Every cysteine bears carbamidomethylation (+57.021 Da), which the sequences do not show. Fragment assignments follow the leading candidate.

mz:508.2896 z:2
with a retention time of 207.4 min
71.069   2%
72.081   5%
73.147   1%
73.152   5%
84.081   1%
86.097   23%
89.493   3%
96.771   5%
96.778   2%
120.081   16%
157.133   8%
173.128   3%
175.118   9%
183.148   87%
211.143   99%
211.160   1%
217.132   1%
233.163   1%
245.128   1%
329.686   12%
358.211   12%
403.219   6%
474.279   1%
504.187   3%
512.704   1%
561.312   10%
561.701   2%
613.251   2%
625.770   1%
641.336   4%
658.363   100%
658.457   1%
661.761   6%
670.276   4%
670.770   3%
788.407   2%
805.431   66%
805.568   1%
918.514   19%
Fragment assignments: 175.12 y(1), 474.28 y(3), 561.31 y(4), 658.36 y(5), 329.69 y(5)++, 805.43 y(6), 403.22 y(6)++, 918.51 y(7), 211.14 b(2), 358.21 b(3), 641.34 y(5)-NH3, 788.41 y(6)-NH3, 183.15 a(2), 217.13 FP-CO internal, 245.13 FP internal, 86.10 immonium L/I, 120.08 immonium F
Leading candidate: PLFPSWLR
How sure: very strong, 99%
Modifications: none; Formula: C51H74N12O10; Precursor mass error: -0.4 ppm; Explained intensity: 88%; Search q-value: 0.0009; Precursor neutral mass: 1014.565 Da

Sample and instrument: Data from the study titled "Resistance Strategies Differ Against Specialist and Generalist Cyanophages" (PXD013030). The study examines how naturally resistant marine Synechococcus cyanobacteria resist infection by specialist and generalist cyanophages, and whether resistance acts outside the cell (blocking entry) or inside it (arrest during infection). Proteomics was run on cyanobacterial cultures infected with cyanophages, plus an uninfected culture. Recorded for this sample: organism: Synechococcus; treatment: cyanophage infection. The sample was digested using trypsin. The instrument in this experiment was Q Exactive; ions were fragmented by HCD.